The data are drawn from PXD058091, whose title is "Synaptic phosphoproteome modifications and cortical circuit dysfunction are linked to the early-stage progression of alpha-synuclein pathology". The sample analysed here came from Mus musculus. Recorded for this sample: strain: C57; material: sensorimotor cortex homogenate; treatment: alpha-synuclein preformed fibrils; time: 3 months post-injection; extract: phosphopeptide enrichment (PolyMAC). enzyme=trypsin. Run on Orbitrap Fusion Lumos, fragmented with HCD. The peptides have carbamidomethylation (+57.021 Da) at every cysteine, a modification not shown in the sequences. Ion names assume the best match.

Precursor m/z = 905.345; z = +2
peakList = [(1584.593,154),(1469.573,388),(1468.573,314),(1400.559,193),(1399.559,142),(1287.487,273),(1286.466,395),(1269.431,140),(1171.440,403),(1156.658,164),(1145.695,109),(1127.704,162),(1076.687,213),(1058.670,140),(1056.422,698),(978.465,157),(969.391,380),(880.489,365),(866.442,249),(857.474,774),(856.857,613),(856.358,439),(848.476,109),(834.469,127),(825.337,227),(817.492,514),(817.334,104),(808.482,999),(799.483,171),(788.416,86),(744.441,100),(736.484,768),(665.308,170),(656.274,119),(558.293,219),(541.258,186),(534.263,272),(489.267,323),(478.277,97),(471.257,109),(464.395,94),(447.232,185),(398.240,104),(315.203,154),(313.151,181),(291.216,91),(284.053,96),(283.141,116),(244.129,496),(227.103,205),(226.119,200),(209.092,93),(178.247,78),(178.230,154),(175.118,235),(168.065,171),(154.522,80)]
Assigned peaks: y10 (1056.42), prec-H3PO4++ isotope (856.86), b2 (244.13), prec-H3PO4++ (856.36), y11 (1171.44), y12 (1286.47), y14-H3PO4 isotope (1469.57), y9 (969.39), y14-H3PO4 (1468.57), y5 (534.26), y1 (175.12), y7 (825.34), b2-NH3 (227.10), b2-H2O (226.12), y13 isotope (1400.56), b5-H3PO4 (541.26), y4 (447.23), b3-H3PO4 (313.15), y6 (665.31), y13 (1399.56), y12-NH3 (1269.43)
Call: KDS(ph)LDDSGSCMSGSQR
How sure: 98%
Competing matches: n/a
Modified residues: phosphorylation on S3 | Elemental formula: C64H109N22O33PS2 | Monoisotopic mass: 1808.6706 Da | Measured neutral mass: 1808.675 Da